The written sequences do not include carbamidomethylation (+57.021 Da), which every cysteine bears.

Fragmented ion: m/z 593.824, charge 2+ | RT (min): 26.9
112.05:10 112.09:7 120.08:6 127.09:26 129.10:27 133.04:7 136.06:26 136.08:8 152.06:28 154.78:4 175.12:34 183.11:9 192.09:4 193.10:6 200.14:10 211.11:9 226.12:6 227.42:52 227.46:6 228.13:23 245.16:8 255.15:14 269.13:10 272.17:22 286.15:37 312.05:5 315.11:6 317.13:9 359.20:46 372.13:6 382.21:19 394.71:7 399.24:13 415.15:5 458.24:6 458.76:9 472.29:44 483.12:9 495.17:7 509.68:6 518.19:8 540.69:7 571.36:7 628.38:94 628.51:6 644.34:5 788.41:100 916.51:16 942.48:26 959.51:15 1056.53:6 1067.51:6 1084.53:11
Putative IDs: {"LNK[Carbamyl]CGVISPR": "90%"}
Theoretical neutral mass: 1185.6288 Da | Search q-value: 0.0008 | Organism: Homo sapiens | Neutral mass: 1185.633 Da | Order taken from the database: L1-N2, G5-V6
Peak labels:
immonium R-NH3 112.09
immonium C(cam) 133.04
y1 175.12
a2 200.14
b2-NH3 211.11
b2 228.13
y2-NH3 255.15
y2 272.17
int(NK[Carbamyl]) 286.15
int(CGV) 317.13
y3 359.20
b3-NH3 382.21
y7++ 394.71
b3 399.24
b8++ 458.24
y4 472.29
y6 628.38
y7 788.41
y8-NH3 942.48
y8 959.51
y9-NH3 1056.53

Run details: The specimen is from Homo sapiens. The sample: strain: HEK293T; material: cells; genotype: nuclear polyG-EGFP overexpression; treatment: transfection with polyG-EGFP plasmid; time: 48 hours post transfection; extract: purified sarcosyl-insoluble inclusion fraction. The protease used was trypsin. For these measurements the instrument was timsTOF Pro and fragmentation was done by HCD.